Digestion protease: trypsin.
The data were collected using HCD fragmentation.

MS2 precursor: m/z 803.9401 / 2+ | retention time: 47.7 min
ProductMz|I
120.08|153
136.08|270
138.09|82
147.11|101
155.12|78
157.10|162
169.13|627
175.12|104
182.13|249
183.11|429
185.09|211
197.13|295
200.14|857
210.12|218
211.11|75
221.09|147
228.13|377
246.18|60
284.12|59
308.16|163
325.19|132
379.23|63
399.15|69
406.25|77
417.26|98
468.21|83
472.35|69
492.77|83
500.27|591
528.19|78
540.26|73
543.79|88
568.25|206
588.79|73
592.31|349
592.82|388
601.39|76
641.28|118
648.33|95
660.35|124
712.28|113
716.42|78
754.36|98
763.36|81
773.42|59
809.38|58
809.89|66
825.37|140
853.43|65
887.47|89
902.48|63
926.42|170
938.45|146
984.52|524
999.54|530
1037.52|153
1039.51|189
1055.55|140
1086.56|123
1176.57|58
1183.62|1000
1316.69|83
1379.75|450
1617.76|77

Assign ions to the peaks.
y1+ +K = 147.11, y2+ +V = 246.18, y4+ +IL = 472.35, y5+ +E = 601.39, y6+ +D = 716.42, y8+ +AD = 902.48, y9+ +P = 999.54, y9++ = 500.27, y10+ +S = 1086.56, y10++ = 543.79, y11+ +P = 1183.62, y11++ = 592.31, y13+ +PV = 1379.75, b2+ +QV = 228.13, b3+ +P = 325.19, b2-H2O+ = 210.12, b2-NH3+ = 211.11, b3-NH3+ = 308.16, b4-H2O+ = 406.25, a2+ = 200.14, int(PS-CO) = 157.10, int(VP-CO) = 169.13, int(PS) = 185.09, int(VP) = 197.13, int(PAD) = 284.12, int(PADD) = 399.15, int(PSPAD) = 468.21, int(PADDE) = 528.19, int(PADDEI) = 641.28, y11++ M+1 = 592.82

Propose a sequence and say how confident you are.
QVPVPSPADDEILVK 0.99

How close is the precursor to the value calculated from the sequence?
The calculated m/z equals 803.9380; accordingly, the error equals +2.6 ppm.

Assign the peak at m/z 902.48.
The ion y8+ gives the peak at m/z 902.48; it corresponds to the last 8 residues (ADDEILVK), charge 1+.

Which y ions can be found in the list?
y1, y2, y4, y5, y6, y8, y9, y10, y11 and y13.

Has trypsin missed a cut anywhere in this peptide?
None present.